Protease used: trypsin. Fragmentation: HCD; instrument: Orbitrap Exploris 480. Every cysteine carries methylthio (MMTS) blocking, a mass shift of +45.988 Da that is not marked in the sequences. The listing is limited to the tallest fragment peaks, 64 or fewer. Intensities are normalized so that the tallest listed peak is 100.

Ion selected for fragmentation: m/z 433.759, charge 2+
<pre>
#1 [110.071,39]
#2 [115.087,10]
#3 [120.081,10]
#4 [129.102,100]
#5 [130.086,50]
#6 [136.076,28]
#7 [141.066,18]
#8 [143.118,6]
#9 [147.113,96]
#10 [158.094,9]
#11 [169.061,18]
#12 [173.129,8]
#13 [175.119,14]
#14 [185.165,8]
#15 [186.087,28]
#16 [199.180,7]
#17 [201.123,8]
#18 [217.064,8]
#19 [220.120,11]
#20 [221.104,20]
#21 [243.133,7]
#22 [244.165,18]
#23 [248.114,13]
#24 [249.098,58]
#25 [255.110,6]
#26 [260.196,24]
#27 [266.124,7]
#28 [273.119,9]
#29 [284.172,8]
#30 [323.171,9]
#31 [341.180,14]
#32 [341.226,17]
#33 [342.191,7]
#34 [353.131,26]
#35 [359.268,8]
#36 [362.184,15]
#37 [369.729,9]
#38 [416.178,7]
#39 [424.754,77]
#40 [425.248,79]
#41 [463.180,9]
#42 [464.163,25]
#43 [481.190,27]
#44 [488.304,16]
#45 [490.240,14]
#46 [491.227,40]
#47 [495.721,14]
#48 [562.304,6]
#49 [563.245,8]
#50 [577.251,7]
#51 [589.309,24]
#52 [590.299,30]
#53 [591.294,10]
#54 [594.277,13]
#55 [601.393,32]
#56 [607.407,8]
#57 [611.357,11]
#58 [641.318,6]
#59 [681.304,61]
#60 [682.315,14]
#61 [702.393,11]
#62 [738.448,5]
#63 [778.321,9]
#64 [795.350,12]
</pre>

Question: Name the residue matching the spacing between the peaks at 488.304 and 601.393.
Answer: Gap: 113.089 | Match: leucine or isoleucine (L/I) | Residue mass: 113.084

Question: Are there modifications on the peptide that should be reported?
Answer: No reportable modification.

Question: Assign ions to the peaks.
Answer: y1 = 147.11, y2 = 260.20, y3 = 359.27, y4 = 488.30, y5 = 601.39, y6 = 738.45, y6++ = 369.73, b2 = 266.12, y1-H2O = 129.10, y1-NH3 = 130.09, b2-H2O = 248.11, b2-NH3 = 249.10, b3-NH3 = 362.18, b4-H2O = 490.24, b4-NH3 = 491.23, b5-H2O = 589.31, b5-NH3 = 590.30, b6-H2O = 702.39, p-H2O++ = 424.75, p-NH3++ = 425.25, internal IE = 243.13, H immonium = 110.07

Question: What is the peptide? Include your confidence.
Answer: QHIEVLK (confidence 0.99)

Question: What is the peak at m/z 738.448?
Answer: The ion at m/z 738.448 is y6, corresponding to the last 6 residues (HIEVLK), charge 1+.

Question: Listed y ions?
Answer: y1, y2, y3, y4, y5 and y6.

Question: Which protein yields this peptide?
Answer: ERC protein 2 (Erc2, Q8K3M6), residues 469 to 475 (not unique: other genes encoding it, 2).